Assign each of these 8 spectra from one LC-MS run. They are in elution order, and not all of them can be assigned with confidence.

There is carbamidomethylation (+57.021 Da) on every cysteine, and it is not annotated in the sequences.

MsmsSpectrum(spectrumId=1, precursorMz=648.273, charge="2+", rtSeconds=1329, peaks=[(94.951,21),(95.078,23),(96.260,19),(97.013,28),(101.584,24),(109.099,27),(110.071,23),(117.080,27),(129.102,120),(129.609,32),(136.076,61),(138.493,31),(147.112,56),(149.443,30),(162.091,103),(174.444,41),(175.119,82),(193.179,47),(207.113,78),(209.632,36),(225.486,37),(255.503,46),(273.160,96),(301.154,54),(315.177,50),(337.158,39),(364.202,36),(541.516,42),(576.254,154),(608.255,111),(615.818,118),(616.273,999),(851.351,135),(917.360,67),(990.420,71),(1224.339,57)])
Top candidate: unknown

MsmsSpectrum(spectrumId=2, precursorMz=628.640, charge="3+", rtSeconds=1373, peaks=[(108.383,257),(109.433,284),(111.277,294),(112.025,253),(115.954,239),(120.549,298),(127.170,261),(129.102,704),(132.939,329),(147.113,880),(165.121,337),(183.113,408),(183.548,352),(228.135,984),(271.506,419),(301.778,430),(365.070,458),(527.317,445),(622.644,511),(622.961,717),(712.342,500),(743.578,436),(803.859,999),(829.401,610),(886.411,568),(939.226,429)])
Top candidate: unidentified

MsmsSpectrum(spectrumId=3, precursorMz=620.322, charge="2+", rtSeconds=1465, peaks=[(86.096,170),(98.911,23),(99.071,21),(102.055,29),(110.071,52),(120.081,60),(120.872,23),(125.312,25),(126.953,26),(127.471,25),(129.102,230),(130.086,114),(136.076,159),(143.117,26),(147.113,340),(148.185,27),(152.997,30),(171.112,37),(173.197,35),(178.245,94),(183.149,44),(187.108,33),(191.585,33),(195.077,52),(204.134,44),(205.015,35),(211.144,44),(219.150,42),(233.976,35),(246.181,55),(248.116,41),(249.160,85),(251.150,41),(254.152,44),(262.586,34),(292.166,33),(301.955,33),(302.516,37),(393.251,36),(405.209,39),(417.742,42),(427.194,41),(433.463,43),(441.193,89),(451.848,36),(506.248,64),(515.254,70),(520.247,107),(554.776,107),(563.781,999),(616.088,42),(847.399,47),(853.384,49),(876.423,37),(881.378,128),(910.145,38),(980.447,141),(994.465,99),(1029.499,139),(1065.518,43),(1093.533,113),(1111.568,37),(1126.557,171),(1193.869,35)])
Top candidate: unassigned

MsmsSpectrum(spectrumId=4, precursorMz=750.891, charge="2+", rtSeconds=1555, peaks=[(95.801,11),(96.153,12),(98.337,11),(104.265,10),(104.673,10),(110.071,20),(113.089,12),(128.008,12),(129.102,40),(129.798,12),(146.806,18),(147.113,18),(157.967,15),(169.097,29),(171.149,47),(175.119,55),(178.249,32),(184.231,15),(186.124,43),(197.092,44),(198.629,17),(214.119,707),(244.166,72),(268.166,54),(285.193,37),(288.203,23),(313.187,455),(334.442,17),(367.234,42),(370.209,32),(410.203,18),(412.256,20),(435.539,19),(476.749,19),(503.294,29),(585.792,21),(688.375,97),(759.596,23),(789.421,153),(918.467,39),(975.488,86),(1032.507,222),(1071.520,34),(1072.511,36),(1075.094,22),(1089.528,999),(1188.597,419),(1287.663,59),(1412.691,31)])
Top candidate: none found

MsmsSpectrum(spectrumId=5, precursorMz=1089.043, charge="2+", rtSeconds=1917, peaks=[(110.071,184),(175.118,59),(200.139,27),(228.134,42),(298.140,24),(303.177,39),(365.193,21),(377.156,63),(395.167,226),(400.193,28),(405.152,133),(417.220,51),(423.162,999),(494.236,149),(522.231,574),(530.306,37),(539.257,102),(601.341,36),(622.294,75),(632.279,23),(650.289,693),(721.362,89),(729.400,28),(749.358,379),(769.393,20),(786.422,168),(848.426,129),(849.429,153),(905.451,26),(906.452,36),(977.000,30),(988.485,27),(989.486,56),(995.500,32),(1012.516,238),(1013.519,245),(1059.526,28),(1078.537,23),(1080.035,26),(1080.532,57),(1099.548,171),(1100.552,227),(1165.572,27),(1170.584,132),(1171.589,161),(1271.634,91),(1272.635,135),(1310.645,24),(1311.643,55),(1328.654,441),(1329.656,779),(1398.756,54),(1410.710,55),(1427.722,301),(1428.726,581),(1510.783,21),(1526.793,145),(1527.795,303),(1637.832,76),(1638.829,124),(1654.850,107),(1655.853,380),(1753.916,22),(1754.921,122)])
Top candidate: no peptide assigned

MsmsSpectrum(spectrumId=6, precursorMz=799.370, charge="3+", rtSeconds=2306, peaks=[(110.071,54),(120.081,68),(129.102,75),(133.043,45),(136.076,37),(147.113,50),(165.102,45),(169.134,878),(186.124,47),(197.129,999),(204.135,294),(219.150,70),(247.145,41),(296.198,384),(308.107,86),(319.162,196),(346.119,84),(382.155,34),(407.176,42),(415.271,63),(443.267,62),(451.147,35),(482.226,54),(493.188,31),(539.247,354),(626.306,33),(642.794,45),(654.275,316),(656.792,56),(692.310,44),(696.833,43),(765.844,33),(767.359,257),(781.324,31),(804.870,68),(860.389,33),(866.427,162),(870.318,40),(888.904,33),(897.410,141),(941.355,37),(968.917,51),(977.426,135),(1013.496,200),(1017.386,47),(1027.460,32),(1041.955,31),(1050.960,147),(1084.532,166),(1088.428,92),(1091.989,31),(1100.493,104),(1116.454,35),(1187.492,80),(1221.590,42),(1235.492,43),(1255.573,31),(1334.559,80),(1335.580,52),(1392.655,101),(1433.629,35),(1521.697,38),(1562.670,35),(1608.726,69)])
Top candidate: none found

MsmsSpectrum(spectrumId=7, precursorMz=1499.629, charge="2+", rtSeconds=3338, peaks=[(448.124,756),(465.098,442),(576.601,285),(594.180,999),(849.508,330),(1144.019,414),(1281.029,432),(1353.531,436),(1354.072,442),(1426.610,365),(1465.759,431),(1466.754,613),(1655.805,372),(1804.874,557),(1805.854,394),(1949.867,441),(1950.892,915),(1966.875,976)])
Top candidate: no confident match

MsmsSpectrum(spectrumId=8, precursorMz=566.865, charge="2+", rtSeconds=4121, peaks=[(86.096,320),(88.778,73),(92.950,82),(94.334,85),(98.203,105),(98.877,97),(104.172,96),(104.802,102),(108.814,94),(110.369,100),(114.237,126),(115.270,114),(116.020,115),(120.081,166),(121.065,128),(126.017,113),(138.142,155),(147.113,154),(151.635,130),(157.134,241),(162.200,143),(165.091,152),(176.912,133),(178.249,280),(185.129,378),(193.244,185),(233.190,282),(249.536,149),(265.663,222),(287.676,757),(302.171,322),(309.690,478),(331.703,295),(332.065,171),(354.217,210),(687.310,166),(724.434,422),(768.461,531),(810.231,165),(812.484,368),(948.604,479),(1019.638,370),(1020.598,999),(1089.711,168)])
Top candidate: not identified

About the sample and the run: The analysed material came from Prevotella intermedia ATCC 25611 = DSM 20706. Experimental condition: strain: ATCC 25611. Proteolysis: trypsin. Spectra were acquired on Orbitrap Fusion Lumos.